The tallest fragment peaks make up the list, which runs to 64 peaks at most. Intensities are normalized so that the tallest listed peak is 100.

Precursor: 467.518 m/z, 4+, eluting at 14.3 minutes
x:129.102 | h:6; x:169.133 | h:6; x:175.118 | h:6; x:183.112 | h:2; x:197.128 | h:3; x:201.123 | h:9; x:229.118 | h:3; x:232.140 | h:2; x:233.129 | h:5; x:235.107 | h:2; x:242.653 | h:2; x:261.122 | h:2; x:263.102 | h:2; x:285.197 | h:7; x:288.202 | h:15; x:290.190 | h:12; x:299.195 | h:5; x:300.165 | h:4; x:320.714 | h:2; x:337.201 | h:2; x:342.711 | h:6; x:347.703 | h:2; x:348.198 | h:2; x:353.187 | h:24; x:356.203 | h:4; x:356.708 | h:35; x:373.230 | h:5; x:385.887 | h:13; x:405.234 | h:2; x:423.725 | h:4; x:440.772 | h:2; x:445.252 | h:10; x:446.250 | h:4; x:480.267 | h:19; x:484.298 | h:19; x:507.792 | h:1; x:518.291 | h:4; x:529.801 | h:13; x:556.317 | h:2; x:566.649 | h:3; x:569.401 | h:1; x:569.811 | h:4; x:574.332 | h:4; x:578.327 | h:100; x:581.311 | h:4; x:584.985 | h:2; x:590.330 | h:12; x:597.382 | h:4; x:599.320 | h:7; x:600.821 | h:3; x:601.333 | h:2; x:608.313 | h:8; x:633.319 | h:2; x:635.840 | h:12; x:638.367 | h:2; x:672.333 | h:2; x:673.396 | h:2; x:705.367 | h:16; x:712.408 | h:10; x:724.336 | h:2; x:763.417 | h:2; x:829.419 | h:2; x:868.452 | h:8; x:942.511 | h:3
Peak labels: internal PV-CO 169.13 | y1 175.12 | internal PV 197.13 | internal ID-CO 201.12 | internal ID 229.12 | b5++ 242.65 | y2 288.20 | b6-H2O++ 290.19 | b6++ 299.20 | b7-H2O++ 347.70 | b7-NH3++ 348.20 | b4 356.20 | b7++ 356.71 | y10+++ 385.89 | b8++ 405.23 | y7++ 423.73 | y8++ 480.27 | b5 484.30 | y4 518.29 | y9++ 529.80 | y10-NH3++ 569.81 | y10++ 578.33 | b6 597.38 | y5 633.32 | y11++ 635.84 | b7 712.41 | y7-NH3 829.42
Candidates:
1. ARAGKIDPVIGRDTEIR, high
Modifications: none; Chemical formula: C79H139N27O25; Calculated monoisotopic mass: 1866.0435 Da; Cleavages seen: 11 of 16; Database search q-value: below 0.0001; Protein: Chaperone protein ClpB (clpB, B2UQD4); Taxon: Akkermansia muciniphila; Residues the ladder does not order: A1-G4, G11-R12, T14-E15

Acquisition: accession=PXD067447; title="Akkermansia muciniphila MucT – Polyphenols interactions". Species of origin: Akkermansia muciniphila ATCC BAA-835. Conditions of this sample: strain: MucT (ATCC BAA-835); material: cells; medium: basal medium; treatment: vehicle control; time: 21 h. Digest: trypsin. Instrument: Orbitrap Exploris 480, HCD.